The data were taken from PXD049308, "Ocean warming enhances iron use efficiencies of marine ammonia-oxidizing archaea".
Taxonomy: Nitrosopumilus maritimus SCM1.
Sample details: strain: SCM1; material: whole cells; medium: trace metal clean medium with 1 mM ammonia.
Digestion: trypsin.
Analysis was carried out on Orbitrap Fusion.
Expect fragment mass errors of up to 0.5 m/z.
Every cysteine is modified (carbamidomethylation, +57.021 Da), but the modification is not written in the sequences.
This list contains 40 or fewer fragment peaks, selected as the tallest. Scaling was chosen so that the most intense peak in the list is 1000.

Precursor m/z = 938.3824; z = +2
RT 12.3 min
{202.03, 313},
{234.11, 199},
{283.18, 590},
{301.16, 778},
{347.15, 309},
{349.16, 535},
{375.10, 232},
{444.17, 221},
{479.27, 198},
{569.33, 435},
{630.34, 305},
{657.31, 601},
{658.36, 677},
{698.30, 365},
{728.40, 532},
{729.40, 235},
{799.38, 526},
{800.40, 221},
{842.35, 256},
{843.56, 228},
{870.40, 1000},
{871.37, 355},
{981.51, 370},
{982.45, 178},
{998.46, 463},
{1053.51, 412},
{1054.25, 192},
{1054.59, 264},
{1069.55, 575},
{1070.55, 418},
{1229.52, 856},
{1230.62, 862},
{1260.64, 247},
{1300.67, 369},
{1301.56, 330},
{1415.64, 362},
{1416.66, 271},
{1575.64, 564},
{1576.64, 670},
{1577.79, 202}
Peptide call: NSVCDACAQATEGYDSK (99%)
PTMs: only the fixed ones; Formula: C73H114N22O32S2; Bonds covered: 13 of 16; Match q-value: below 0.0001; From protein: Iron-containing alcohol dehydrogenase (Nmar_1110, A9A4M8); Position in protein: 157-173; Protein's organism: Nitrosopumilus maritimus; Residues whose order the peaks leave open: N1-S2, G13-Y14, S16-K17
Assigned peaks: b2 (202.03) | y2 (234.11) | b3-18 (283.18) | b3 (301.16) | y3 (349.16) | b4-17 (444.17) | y5 (569.33) | y6 (698.30) | y7 (799.38) | y7 M+1 (800.40) | y8 (870.40) | y8 M+1 (871.37) | y9 (998.46) | y10 (1069.55) | y10 M+1 (1070.55) | y11 (1229.52) | y12 (1300.67) | y12 M+1 (1301.56) | y13 (1415.64) | y13 M+1 (1416.66) | y14 (1575.64) | y14 M+1 (1576.64)